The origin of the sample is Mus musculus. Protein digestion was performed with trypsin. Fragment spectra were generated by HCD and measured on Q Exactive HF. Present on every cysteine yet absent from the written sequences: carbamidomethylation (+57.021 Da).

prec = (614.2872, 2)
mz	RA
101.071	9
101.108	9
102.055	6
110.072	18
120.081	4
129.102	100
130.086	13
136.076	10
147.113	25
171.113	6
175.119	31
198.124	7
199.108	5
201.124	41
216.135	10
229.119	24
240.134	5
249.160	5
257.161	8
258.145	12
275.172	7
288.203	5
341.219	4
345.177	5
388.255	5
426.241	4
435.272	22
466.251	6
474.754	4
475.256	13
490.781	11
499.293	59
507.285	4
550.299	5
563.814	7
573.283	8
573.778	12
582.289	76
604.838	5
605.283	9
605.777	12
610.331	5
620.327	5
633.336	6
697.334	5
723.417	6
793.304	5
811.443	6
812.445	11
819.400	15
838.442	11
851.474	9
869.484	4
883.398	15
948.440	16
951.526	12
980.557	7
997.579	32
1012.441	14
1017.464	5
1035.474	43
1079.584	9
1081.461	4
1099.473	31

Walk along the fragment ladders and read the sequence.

Neutral precursor mass: 1226.560 Da, from m/z 614.2872 at charge 2+.

Reading the y ions from the C-terminus, with water plus a proton (19.018) as the start:
y1 175.119: +156.101 = R
y2 288.203: +113.084 = L/I
y3 435.272: +147.069 = F
y4 550.299: +115.027 = D
y5 697.334: +147.035 = M(+15.99)
y? 883.398: +186.064 = a gap that fits W, or A + D, or E + G (order open)
y? 1012.441: +129.043 = E
y? 1099.473: +87.032 = S
From: last y ion; to: whole peptide (MH+); difference: 128.09 = K

Beginning at a proton (1.007), read the b ions from the N-terminus:
b2 216.135: +215.128 = a gap that fits K + S (order open)
b3 345.177: +129.042 = E
b? 793.304: +448.127 = residues left unassigned
From the last b ion to the whole peptide (MH+, less water): 416.25 = residues left unassigned

Together the steps give KSE[gap 186.064]M(+15.99)DFLR, with each open stretch written as its mass. Each L may be isoleucine.

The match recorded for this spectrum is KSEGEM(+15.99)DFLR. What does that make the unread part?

The gap of 186.064 is GE, calculated 186.064.
Peptide mass: 1226.560 Da (calculated).

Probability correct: 99%
Assigned peaks:
* 582.289 = parent-CH4SO^2
* 1035.474 = y9-CH4SO
* 175.119 = y1
* 1099.473 = y9
* 435.272 = y3
* 948.440 = y8-CH4SO
* 819.400 = y7-CH4SO
* 883.398 = y7
* 1012.441 = y8
* 605.777 = parent-NH3^2
* 216.135 = b2
* 101.108 = a1
* 605.283 = parent-H2O^2
* 198.124 = b2-H2O
* 633.336 = y5-CH4SO
* 102.055 = Imm-E
* 697.334 = y5
* 288.203 = y2
* 793.304 = b7
* 199.108 = b2-NH3
* 550.299 = y4
* 345.177 = b3
* 120.081 = Imm-F
* 1081.461 = y9-H2O
Probably co-isolated: VEPLRNELQK [z=2] - y1 147.113, b2 229.119, y2 275.172, y3 388.255, b7 838.442, b8 951.526, y8 997.579, b9 1079.584